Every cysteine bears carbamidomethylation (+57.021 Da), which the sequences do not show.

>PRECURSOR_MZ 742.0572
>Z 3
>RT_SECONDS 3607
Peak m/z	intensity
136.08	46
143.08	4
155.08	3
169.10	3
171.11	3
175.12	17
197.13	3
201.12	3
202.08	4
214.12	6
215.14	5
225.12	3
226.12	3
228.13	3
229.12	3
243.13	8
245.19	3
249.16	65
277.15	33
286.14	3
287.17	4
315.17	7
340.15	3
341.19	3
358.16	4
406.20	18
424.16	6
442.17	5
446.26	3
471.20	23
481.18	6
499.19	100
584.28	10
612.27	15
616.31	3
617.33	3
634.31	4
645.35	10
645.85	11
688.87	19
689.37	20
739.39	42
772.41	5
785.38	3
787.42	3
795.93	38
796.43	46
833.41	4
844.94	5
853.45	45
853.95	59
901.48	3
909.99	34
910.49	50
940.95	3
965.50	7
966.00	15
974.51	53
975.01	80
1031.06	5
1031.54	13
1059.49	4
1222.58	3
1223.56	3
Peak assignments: 136.08 -> imm. Y | 175.12 -> y1 | 197.13 -> internal LT-H2O | 201.12 -> internal LD-CO | 214.12 -> internal VN | 215.14 -> internal LT | 225.12 -> internal LE-H2O | 229.12 -> internal LD | 243.13 -> internal LE | 249.16 -> a2 | 277.15 -> b2 | 340.15 -> internal ELD-H2O | 358.16 -> internal ELD | 406.20 -> b3 | 634.31 -> b5 | 645.35 -> y11^2 | 645.85 -> y11^2 isotope | 688.87 -> y12^2 | 689.37 -> y12^2 isotope | 739.39 -> y13^2 | 785.38 -> y6-NH3 | 787.42 -> y14-NH3^2 | 795.93 -> y14^2 | 796.43 -> y14^2 isotope | 844.94 -> y15-NH3^2 | 853.45 -> y15^2 | 853.95 -> y15^2 isotope | 901.48 -> y7 | 909.99 -> y16^2 | 910.49 -> y16^2 isotope | 965.50 -> y17-H2O^2 | 966.00 -> y17-NH3^2 | 974.51 -> y17^2 | 975.01 -> y17^2 isotope | 1031.06 -> y18^2
Call: YLELDLTSGALFVNERIDR, 99%
Modifications: none
Formula: C99H158N26O32
Mass error: -1.7 ppm
Explained intensity: 75%
Bond coverage: 10 of 18
Measured neutral mass: 2223.150 Da

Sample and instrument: The origin of the sample is Homo sapiens. enzyme=trypsin. Which fragmentation method? HCD.